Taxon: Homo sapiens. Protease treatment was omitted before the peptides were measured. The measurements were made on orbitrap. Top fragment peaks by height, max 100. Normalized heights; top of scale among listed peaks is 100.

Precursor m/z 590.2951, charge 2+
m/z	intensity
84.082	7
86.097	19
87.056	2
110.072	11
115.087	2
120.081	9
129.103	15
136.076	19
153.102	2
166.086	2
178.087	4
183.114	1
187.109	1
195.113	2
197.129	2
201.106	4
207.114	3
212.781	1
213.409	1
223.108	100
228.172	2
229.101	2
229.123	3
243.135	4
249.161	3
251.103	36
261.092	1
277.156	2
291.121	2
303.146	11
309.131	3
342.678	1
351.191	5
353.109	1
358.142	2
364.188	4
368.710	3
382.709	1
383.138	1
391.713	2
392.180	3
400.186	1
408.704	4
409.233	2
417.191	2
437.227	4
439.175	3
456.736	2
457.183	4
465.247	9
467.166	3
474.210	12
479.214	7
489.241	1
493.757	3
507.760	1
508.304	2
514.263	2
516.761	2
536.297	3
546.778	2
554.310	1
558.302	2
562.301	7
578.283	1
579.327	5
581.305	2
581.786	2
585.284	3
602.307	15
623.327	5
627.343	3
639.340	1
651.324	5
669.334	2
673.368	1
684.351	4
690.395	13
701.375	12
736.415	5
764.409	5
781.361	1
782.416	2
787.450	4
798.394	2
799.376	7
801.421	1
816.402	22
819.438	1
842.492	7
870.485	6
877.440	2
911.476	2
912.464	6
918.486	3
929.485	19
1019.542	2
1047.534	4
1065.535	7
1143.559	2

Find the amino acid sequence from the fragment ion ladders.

The precursor sits at m/z 590.2951 with charge 2+, so the neutral mass is 1178.576 Da.

Reading the y ions from the C-terminus, with water plus a proton (19.018) as the start:
y1 166.086: +147.068 = F
y2 303.146: +137.060 = H
y3 417.191: +114.045 = N
y4 474.210: +57.019 = G
y5 602.307: +128.097 = K
y6 701.375: +99.068 = V
y7 816.402: +115.027 = D
y8 929.485: +113.083 = L/I
The whole peptide (MH+) lies 250.10 above the last y ion, matching a gap, perhaps S + Y

The b ladder begins at 1.007 (a proton) and is read from the N-terminus:
b2 251.103: +250.096 = a gap, perhaps C + F, or S + Y
b3 364.188: +113.085 = L/I
b4 479.214: +115.026 = D
b5 578.283: +99.069 = V
b? 877.440: +299.157 = a gap, perhaps L/I + W
Final b -> MH+ less water: 284.13 = a gap, perhaps F + H

So far the sequence reads {250.096}LDVKGNHF, with masses in place of the unread parts. Each L may be isoleucine.

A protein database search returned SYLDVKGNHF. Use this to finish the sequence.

SY weighs 250.095, for the gap of 250.096.
Total: 1178.572 Da calculated, 1178.576 Da from the precursor.

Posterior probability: 99%
What each peak is: 223.108 (a2), 251.103 (b2), 816.402 (y7), 136.076 (Imm-Y), 86.097 (Imm-L/I), 929.485 (y8), 602.307 (y5), 701.375 (y6), 474.210 (y4), 110.072 (Imm-H), 303.146 (y2), 465.247 (y8(2+)), 120.081 (Imm-F), 799.376 (y7-17), 479.214 (b4), 84.082 (Imm-K-17), 912.464 (y8-17), 351.191 (y6(2+)), 684.351 (y6-17), 457.183 (y4-17), 437.227 (KGNH internal), 408.704 (y7(2+)), 364.188 (b3), 309.131 (GNH internal), 249.161 (YL-28 internal), 585.284 (y5-17), 392.180 (YLD internal), 798.394 (y7-18), 877.440 (b8), 87.056 (Imm-N), 417.191 (y3), 546.778 (y9(2+)), 166.086 (y1), 456.736 (y8-17(2+)), 911.476 (y8-18), 581.786 (p-17(2+)), 277.156 (YL internal), 228.172 (VK internal), 342.678 (y6-17(2+)), 578.283 (b5), 507.760 (b9(2+))